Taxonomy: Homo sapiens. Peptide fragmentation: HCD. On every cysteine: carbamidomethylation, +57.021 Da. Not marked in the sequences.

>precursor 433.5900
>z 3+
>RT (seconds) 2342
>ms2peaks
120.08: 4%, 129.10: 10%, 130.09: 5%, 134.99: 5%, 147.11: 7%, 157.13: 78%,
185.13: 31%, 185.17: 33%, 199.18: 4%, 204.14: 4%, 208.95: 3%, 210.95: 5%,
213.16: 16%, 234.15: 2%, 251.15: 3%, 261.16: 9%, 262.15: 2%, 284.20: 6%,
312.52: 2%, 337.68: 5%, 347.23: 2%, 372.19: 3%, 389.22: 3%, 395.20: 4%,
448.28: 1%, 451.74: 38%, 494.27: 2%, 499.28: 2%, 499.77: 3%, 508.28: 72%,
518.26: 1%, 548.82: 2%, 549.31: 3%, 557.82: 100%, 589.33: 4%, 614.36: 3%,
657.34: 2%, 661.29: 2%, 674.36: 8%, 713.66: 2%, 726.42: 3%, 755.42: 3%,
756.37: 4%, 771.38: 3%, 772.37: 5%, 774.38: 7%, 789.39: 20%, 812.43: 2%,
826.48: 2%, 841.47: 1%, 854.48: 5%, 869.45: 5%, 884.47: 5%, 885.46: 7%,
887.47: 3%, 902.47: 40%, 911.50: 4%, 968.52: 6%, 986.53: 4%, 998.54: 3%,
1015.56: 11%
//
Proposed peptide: AIVLLDREQGGK [0.99]
Monoisotopic mass: 1297.7354 Da; Precursor mass error: +9.8 ppm; Matched intensity: 86%; Cleavages seen: 11 of 11; Source protein: Uridine 5'-monophosphate synthase (UMPS, P11172); Protein's organism: Homo sapiens; Measured neutral mass: 1297.748 Da
Peak assignments:
mz,ion
129.10,y_1-H2O
130.09,y_1-NH3
147.11,y_1
157.13,a_2
185.13,b_2
185.17,int IV-CO
204.14,y_2
213.16,int IV
261.16,y_3
284.20,b_3
337.68,y_6²⁺
372.19,y_4-NH3
389.22,y_4
395.20,y_7²⁺
451.74,y_8²⁺
499.28,y_9-H2O²⁺
499.77,y_9-NH3²⁺
508.28,y_9²⁺
518.26,y_5
548.82,y_10-H2O²⁺
549.31,y_10-NH3²⁺
557.82,y_10²⁺
614.36,y_11²⁺
657.34,y_6-NH3
674.36,y_6
771.38,y_7-H2O
772.37,y_7-NH3
789.39,y_7
884.47,y_8-H2O
885.46,y_8-NH3
902.47,y_8
998.54,y_9-NH3
1015.56,y_9